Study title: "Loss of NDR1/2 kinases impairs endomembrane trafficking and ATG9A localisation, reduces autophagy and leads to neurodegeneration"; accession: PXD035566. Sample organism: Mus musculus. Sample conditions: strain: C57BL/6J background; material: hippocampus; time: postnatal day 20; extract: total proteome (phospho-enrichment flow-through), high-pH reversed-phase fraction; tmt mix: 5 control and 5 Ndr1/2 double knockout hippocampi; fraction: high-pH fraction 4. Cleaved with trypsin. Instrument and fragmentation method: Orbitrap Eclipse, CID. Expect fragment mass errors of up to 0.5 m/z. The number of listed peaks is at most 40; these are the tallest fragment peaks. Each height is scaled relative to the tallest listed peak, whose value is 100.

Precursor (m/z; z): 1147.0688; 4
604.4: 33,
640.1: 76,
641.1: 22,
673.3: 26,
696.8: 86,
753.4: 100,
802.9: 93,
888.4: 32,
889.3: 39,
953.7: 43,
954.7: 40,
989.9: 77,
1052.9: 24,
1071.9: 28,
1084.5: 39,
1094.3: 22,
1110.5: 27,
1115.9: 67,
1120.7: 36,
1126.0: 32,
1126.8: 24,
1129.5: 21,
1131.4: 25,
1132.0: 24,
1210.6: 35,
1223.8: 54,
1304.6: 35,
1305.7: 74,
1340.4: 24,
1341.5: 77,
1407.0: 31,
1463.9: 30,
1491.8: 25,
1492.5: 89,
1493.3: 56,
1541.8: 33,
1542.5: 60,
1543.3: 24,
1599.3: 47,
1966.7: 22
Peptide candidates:
1. (tmt)-C(cam)GLLPVSHNALLVGDMAYYDFNGEM(ox)EQEADRINLQK(tmt) (confidence 90%)
Monoisotopic mass: 4584.2493 Da; Precursor error: -0.7 ppm; Backbone bonds with an ion: 10 of 35; From protein: Beta-adducin (Add2, Q9QYB8); Residues: 241-276; Species: Mus musculus; Measured neutral mass: 4584.246 Da; Residues whose order the peaks leave open: C1-L4, P5-N9, L12-V13, G14-D15, Y18-N22, G23-A29, D30-K36
Fragment assignments: 1115.9 y7, 953.7 y14++, 1304.6 y19++, 1340.4 y20++ +A, 1491.8 y23++ +GDM, 673.3 b4, 604.4 b9++, 640.1 b10++ +A, 696.8 b11++ +L, 802.9 b13++ +LV, 888.4 b15++ +GD, 989.9 b17++ +MA, 1210.6 b20++ or y29+++